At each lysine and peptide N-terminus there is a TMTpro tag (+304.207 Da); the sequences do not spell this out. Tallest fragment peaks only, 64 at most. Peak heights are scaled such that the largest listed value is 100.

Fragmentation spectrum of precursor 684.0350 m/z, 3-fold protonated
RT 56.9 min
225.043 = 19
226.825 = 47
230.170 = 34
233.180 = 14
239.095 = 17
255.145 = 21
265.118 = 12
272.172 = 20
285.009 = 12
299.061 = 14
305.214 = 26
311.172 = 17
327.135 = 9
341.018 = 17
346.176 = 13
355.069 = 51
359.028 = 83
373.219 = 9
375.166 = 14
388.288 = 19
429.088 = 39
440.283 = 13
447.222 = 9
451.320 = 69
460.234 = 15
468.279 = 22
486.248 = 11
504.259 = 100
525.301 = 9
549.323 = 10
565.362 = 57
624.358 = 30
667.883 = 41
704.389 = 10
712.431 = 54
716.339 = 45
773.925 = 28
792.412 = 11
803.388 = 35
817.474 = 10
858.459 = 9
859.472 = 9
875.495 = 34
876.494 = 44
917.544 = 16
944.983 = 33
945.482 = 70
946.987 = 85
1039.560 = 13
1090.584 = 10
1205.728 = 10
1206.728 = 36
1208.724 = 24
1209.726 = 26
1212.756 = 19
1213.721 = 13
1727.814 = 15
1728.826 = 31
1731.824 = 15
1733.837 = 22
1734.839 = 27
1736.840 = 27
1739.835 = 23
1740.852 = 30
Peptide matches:
#1 YGYDVKPDMTPR (99%)
Error: -0.9 ppm
Matched intensity: 24%
Backbone bonds with an ion: 7 of 11
Observed mass: 2049.083 Da
Peaks accounted for:
mz,ion
255.145,y(2)-NH3
272.172,y(2)
305.214,cleaved tag
373.219,y(3)
440.283,a(1)
468.279,b(1)
486.248,y(4)-H2O
504.259,y(4)
525.301,b(2)
624.358,y(8)++
667.883,b(6)++
716.339,y(6)
773.925,b(8)++
803.388,b(4)

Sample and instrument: For digestion, trypsin was used. Mass spectrometer used: Orbitrap Fusion Lumos.